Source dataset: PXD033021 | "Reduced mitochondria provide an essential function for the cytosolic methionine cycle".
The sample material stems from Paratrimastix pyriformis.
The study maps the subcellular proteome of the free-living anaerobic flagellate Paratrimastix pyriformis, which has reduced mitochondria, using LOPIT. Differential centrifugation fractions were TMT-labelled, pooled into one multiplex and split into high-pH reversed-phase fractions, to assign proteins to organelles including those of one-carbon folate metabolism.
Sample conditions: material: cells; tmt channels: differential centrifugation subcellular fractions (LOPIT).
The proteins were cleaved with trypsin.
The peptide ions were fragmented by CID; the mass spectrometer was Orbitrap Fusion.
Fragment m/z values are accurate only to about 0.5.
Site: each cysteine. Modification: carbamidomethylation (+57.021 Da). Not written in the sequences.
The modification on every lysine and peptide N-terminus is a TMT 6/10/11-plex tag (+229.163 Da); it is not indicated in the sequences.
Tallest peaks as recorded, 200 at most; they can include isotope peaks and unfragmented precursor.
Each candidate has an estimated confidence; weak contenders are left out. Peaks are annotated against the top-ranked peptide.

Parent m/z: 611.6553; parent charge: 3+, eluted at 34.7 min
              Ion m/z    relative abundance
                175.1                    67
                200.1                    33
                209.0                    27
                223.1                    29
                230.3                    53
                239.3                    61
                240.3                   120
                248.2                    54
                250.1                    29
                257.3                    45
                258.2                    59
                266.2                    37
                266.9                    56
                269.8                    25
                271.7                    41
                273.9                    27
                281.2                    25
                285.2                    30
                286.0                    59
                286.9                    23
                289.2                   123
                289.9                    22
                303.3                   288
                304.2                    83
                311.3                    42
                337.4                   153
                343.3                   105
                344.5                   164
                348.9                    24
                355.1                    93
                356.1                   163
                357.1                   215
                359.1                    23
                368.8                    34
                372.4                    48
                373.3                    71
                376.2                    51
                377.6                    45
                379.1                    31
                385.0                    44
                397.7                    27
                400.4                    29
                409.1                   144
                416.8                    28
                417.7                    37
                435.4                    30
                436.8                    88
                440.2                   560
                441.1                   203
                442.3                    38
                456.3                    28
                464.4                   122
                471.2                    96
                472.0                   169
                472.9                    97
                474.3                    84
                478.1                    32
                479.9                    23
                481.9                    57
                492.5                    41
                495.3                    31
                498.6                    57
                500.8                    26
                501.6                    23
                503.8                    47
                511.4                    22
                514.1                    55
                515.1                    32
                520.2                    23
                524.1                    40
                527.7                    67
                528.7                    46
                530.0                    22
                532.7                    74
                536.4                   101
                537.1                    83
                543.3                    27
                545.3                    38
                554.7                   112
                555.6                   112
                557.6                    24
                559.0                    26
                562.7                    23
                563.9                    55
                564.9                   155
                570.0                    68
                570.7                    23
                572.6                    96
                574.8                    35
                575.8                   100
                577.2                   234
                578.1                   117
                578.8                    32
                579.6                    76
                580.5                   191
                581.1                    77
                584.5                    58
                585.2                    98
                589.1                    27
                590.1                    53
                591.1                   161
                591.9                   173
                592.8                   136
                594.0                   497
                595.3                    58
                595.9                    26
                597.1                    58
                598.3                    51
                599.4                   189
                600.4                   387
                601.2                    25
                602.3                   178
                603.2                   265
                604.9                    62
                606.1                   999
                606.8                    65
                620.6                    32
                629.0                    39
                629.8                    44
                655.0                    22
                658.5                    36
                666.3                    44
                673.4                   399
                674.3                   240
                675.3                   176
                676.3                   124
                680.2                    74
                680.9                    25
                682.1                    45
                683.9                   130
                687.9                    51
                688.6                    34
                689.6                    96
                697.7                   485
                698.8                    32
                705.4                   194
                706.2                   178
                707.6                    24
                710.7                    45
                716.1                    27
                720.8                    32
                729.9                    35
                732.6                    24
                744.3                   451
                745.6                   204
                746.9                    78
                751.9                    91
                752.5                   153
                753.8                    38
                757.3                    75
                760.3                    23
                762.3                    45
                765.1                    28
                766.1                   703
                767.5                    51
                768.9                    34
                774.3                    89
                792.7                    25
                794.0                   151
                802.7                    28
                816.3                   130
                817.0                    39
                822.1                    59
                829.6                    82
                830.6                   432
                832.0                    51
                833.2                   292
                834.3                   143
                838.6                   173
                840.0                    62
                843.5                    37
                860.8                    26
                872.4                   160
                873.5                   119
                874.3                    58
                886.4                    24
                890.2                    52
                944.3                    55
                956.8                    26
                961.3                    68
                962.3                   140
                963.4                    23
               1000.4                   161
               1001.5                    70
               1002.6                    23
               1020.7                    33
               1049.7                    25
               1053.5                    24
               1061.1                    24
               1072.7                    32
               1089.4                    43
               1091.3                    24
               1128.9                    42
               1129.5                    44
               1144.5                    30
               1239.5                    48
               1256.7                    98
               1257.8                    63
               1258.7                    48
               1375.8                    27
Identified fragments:
* 175.1 = y1 +R
* 440.2 = y3 +HQ
* 577.2 = y4 +H
* 289.2 = y4(2+)
* 705.4 = y5 +Q
* 833.2 = y6 +Q
* 1089.4 = y8 +QQ
* 343.3 = b1 +I
* 471.2 = b2 +Q
* 602.3 = b3 +M
* 673.4 = b4 +A
* 744.3 = b5 +A
* 872.4 = b6 +Q
* 436.8 = b6(2+)
* 1000.4 = b7 +Q
* 564.9 = b8(2+) +Q
* 1256.7 = b9 +Q
* 697.7 = b10(2+) +H
* 766.1 = b11(2+) +H
* 816.3 = y6-17
* 585.2 = b3-17
* 441.1 = y3 13C
* 578.1 = y4 13C
* 834.3 = y6 13C
* 1001.5 = b7 13C
* 1257.8 = b9 13C
Call: IQMAAQQQQHHQR (0.99)
Mods: only the fixed ones | Calculated mass: 1831.9427 Da | Error: +0.8 ppm | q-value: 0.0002 | Protein match: G2/mitotic-specific cyclin-B (PAPYR_103, A0ABQ8UVI8) | Measured neutral mass: 1831.944 Da | Residues the ladder does not order: none